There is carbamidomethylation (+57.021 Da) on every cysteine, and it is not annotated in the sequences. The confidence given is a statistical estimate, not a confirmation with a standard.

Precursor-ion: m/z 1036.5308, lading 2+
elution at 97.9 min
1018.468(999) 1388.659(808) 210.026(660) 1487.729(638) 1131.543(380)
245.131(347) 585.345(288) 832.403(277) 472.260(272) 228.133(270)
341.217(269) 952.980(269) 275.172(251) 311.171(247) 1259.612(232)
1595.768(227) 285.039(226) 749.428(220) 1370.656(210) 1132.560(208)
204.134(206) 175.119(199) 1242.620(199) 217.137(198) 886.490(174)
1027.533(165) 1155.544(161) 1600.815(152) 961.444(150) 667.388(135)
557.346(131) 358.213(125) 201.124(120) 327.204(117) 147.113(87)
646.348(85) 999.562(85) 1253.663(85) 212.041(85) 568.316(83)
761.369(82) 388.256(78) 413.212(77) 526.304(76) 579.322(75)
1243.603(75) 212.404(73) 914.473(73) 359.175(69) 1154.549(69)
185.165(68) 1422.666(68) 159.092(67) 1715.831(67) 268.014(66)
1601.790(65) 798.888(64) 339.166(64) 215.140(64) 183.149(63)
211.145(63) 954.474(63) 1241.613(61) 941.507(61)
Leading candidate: MLLNLVEQLGEADEELAGK
Est. probability: 0.99
Calculated mass: 2071.0507 Da
Mass error: -1.8 ppm
Matched intensity: 62%
Bond coverage: 16 of 18
Protein match: N-acylglucosamine 2-epimerase (RENBP, P51606)
Location: 194-212
Species: Homo sapiens
Order taken from the database: M1-L2
Peak assignments: 147.113 = y1, 204.134 = y2, 217.137 = a2, 228.133 = LN internal, 245.131 = b2, 275.172 = y3, 327.204 = NLV internal, 341.217 = LLN internal, 358.213 = b3, 388.256 = y4, 472.260 = b4, 557.346 = a5, 568.316 = b5-NH3, 585.345 = b5, 646.348 = y6, 667.388 = b6-NH3, 761.369 = y7, 832.403 = y8, 914.473 = y17^2+, 941.507 = b8, 961.444 = y9, 1018.468 = y10, 1027.533 = precursor-H2O^2+, 1131.543 = y11, 1241.613 = y12-H2O, 1259.612 = y12, 1370.656 = y13-H2O, 1388.659 = y13, 1487.729 = y14, 1600.815 = y15

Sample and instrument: Source organism: Homo sapiens. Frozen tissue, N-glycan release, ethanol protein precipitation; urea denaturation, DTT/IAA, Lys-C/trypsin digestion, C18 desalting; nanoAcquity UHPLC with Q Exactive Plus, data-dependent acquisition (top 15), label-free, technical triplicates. Recorded for this sample: material: lung tissue; clinical group: lung adenocarcinoma tumor; method: nanoLC-MS/MS, Q Exactive Plus, data-dependent, label-free. Fragmented using HCD.